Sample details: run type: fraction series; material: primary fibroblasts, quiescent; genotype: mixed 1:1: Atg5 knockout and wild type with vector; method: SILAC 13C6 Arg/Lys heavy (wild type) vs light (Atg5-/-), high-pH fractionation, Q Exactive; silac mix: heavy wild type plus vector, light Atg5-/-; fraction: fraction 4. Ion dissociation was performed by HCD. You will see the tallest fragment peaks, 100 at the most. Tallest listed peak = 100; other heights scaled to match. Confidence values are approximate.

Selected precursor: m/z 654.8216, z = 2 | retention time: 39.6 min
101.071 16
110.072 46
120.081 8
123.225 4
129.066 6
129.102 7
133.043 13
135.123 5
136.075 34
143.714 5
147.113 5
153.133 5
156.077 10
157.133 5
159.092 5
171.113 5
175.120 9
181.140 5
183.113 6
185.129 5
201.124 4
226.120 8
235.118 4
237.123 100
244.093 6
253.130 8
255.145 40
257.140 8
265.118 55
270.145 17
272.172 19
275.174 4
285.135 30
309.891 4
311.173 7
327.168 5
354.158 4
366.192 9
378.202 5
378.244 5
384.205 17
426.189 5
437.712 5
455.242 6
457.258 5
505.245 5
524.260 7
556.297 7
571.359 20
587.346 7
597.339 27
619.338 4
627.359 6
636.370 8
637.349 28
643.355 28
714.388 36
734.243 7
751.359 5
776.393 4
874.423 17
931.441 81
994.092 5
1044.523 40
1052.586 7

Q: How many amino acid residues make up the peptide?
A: A total of 12 residues.

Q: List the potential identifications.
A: TYLGC[Carbamidomethyl]ASVNAPR
Confidence: confident
Lower-ranked matches: -

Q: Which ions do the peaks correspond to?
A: 237.123 a2+; 931.441 y9+; 265.118 b2+; 255.145 y2-NH3+; 1044.523 y10+; 714.388 y7+; 136.075 imm(Y); 643.355 y6+; 272.172 y2+; 874.423 y8+; 133.043 imm(C(cam)); 175.120 y1+; 457.258 y4+; 171.113 internal LG; 437.712 y8++; 378.202 b3+

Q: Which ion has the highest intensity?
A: The ion observed at m/z 237.123 is a2+. It represents the first 2 residues (TY), charge 1+, minus CO.